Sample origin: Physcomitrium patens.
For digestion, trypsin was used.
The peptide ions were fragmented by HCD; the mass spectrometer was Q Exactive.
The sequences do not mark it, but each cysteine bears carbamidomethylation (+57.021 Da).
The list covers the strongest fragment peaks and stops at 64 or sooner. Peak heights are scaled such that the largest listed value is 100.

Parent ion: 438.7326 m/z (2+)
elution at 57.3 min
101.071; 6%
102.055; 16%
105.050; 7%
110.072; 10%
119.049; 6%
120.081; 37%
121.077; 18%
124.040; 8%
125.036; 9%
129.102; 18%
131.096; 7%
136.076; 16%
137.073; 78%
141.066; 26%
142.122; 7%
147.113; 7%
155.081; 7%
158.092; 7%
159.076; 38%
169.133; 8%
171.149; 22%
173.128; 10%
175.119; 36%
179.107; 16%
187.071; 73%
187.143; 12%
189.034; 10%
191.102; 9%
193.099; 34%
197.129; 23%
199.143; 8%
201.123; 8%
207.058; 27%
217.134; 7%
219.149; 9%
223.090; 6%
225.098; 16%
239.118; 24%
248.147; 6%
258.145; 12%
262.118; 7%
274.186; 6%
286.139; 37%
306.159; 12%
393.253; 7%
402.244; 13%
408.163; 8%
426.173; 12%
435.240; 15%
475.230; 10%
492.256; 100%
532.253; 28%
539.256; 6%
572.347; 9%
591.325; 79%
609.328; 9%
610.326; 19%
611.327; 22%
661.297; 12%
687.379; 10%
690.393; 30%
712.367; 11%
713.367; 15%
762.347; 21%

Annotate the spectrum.
y1+ +R 175.119; y4+ +GPY 492.256; y5+ +V 591.325; y6+ +V 690.393; b2+ +GE 187.071; b3+ +V 286.139; y1-NH3+ 158.092; y4-NH3+ 475.230; a2+ 159.076; a3+ 258.145; imm(E) 102.055; imm(Y) 136.076

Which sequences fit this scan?
GEVVGPYR
Posterior probability: 0.99
Competing matches: -
Probable second peptide in the scan: SHSNISDGIQVR, charge 3, m/z 438.23; its peaks: b2+ 225.098; y2+ 274.186; y3+ 402.244; b4+ 426.173; b5+ 539.256; y5+ 572.347; y6+ 687.379